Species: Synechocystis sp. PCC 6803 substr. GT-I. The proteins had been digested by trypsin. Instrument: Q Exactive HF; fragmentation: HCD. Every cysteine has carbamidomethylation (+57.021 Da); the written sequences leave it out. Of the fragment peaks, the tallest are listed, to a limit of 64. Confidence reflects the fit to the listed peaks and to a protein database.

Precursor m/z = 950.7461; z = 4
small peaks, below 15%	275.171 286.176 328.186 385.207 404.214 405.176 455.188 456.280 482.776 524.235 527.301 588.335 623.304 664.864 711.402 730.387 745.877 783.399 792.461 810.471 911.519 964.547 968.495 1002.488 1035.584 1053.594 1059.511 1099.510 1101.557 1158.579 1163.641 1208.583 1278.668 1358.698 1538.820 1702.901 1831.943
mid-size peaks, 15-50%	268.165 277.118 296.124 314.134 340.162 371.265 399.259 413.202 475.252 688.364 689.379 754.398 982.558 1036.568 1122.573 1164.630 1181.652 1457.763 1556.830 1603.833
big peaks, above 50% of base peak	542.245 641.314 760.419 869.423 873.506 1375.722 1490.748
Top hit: LTAIGPGTVTAAQFEVPSEVEVIDPNQYIATLAEGAK 99%
Mods: none
Error: -0.4 ppm
Backbone bonds with an ion: 26 of 36
Source protein: DNA-directed RNA polymerase subunit alpha (rpoA, P73297)
Location: 99-135
Organism: Synechocystis sp.
Precursor neutral mass: 3798.955 Da
Order not shown by the fragments: L1-A3, P6-T8, F14-E15, P17-V20, G35-K37
Assigned peaks:
268.17: b3-H2O
275.17: y3
277.12: internal FE
286.18: b3
296.12: internal PSE-H2O
314.13: internal PSE
328.19: internal VEV
340.16: internal PNQ
371.27: a4
399.26: b4
404.21: y4
405.18: internal QFE
413.20: internal EVPS
455.19: internal DPNQ
456.28: b5
475.25: y5
542.25: internal PSEVE
588.34: y6
641.31: internal PSEVEV
688.36: y13 2+
689.38: y7
711.40: b8
745.88: y14 2+
760.42: y8
792.46: b9-H2O
810.47: b9
873.51: y9
911.52: b10
964.55: b11-H2O
982.56: b11
1035.58: b12-H2O
1036.57: y10
1053.59: b12
1122.57: y21 2+
1163.64: b13-H2O
1164.63: y11
1181.65: b13
1278.67: y12
1358.70: y13-NH3
1375.72: y13
1457.76: b15
1490.75: y14
1538.82: b16-H2O
1556.83: b16
1603.83: y15
1702.90: y16
1831.94: y17